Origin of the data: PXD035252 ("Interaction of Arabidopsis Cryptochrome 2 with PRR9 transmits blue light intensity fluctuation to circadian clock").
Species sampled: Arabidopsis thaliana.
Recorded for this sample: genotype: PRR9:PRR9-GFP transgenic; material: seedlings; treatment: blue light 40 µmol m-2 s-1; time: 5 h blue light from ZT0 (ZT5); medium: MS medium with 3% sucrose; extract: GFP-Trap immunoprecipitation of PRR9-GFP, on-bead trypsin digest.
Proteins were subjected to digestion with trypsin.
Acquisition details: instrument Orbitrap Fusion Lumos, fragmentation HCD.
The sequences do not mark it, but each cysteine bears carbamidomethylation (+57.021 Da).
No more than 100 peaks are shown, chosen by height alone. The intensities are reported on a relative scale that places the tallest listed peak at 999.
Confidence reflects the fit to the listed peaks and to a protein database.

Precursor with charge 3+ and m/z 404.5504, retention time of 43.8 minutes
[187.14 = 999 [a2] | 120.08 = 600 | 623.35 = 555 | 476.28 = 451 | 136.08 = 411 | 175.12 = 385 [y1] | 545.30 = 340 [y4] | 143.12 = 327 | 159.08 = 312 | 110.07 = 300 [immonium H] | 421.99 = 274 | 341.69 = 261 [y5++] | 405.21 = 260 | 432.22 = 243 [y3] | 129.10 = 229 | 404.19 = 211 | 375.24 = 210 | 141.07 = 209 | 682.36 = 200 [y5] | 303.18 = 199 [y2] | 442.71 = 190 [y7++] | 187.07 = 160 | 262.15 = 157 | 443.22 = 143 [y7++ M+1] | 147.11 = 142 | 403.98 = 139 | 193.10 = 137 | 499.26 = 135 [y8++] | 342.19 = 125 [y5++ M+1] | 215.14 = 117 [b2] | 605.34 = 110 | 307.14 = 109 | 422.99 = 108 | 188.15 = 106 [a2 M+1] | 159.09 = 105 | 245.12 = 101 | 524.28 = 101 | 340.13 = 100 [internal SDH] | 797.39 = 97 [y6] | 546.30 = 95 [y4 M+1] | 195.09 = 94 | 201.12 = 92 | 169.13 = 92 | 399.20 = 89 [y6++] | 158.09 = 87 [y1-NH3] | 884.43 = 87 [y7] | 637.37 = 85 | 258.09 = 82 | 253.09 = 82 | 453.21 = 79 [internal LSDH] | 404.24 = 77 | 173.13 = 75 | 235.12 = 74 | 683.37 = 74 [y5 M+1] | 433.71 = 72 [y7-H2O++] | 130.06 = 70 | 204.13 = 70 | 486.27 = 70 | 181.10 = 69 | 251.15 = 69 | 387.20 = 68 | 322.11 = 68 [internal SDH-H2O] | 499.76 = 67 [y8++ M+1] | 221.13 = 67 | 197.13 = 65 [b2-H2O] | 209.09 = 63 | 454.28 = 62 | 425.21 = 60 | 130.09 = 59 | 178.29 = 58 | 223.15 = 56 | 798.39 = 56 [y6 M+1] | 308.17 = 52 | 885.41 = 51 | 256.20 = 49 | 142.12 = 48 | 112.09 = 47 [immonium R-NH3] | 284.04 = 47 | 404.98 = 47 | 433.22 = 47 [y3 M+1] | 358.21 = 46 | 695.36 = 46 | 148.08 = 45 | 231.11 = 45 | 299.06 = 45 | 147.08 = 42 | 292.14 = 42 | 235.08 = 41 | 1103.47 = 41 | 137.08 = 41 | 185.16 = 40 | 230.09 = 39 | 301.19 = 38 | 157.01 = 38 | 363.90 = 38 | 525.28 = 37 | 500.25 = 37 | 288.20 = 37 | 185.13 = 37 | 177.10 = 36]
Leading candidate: TILSDHIEQR
Chance of being right: 99%
Cleavages seen: 8 of 9
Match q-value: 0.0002
Neutral mass: 1210.629 Da
Stretches of unproven order: T1-I2